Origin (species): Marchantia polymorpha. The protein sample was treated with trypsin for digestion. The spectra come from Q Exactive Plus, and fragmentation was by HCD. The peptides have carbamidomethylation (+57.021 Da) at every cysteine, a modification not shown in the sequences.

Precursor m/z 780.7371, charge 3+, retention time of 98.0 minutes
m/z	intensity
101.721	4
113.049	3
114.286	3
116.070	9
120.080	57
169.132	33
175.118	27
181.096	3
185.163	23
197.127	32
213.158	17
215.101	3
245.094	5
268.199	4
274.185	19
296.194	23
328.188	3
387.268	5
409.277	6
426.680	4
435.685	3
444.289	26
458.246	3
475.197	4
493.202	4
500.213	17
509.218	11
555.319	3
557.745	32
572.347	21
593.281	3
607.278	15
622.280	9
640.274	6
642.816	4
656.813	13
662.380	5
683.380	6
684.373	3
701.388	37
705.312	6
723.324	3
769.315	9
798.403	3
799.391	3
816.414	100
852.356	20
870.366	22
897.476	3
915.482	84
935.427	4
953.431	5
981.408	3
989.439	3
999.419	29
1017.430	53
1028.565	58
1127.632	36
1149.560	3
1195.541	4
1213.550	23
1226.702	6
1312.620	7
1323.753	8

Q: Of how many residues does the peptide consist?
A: Its length is 20 residues.

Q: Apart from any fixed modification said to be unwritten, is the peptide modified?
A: Yes, modified as follows: oxidation on M1.

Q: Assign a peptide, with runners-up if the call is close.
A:
  M[Oxidation]PTFFETFPVVLVDEQGIVR | 98%

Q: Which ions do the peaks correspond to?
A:
imm F: 120.08
int(PV-CO): 169.13
y1+: 175.12
b2-CH4SO+: 181.10
int(VL-CO): 185.16
int(PV): 197.13
int(VL): 213.16
int(VD): 215.10
b2+: 245.09
y2+: 274.19
int(PVV): 296.19
y3+: 387.27
int(PVVL): 409.28
y4+: 444.29
y8++: 458.25
b4-H2O+: 475.20
y5-NH3+: 555.32
y5+: 572.35
int(PTFFE): 622.28
b5+: 640.27
y12++: 662.38
y6-H2O+: 683.38
y6+: 701.39
int(PTFFET): 723.32
b6+: 769.32
y7-H2O+: 798.40
y7-NH3+: 799.39
y7+: 816.41
b7-H2O+: 852.36
b7+: 870.37
y8-H2O+: 897.48
y8+: 915.48
b8-CH4SO+: 953.43
a8+: 989.44
b8-H2O+: 999.42
b8+: 1017.43
y9+: 1028.57
y10+: 1127.63
b10-H2O+: 1195.54
b10+: 1213.55
y11+: 1226.70
b11+: 1312.62
y12+: 1323.75

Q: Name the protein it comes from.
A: Photosystem II CP47 reaction center protein (psbB, P06412), residues 359 to 378.

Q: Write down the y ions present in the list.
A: y1, y2, y3, y4, y5, y6, y7, y8, y9, y10, y11 and y12.

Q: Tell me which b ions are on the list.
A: b2, b5, b6, b7, b8, b10 and b11.

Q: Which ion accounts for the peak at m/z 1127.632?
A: m/z 1127.632 is y10+: the last 10 residues (VLVDEQGIVR), charge 1+.